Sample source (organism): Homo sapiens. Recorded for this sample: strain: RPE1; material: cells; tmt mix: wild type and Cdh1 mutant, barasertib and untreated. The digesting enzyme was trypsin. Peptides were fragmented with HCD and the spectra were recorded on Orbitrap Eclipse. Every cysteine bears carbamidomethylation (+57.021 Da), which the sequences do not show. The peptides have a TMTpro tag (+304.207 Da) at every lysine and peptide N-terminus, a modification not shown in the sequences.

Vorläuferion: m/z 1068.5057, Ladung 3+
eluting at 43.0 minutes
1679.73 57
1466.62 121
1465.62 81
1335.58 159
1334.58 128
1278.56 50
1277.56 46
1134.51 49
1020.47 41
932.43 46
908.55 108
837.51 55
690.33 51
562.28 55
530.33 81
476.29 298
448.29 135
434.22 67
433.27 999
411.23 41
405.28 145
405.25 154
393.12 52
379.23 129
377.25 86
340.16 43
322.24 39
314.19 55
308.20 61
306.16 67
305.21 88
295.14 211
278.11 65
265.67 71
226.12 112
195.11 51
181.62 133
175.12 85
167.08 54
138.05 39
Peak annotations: y1 (175.12) | int(PP) (195.11) | int(PQ) (226.12) | whole tag (305.21) | y2 (306.16) | int(PPL) (308.20) | int(PQGG) (340.16) | int(PPLA) (379.23) | int(PQS(+79.97)) (393.12) | int(PPPL) (405.25) | a1 (405.28) | b1 (433.27) | y3 (434.22) | int(PPPLA) (476.29) | b2 (530.33) | y4 (562.28) | y5 (690.33) | b5 (837.51) | b6 (908.55) | y7 (932.43) | y11 (1277.56) | y11 isotope (1278.56) | y12 (1334.58) | y12 isotope (1335.58) | y13 (1465.62) | y13 isotope (1466.62)
Leading candidate: QPPPLAPQS(+79.97)PQGGVMGGSNSNQQQQMR [99%]
Elemental formula: C123[13C]7H213N40[15N]2O46PS2 | Theoretical neutral mass: 3202.4974 Da | Error: -0.7 ppm | Explained intensity: 76% | Cleavages seen: 13 of 26 | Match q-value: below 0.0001 | Precursor neutral mass: 3202.495 Da | Stretches of unproven order: P3-L5, P7-V14, G17-S20, N21-Q22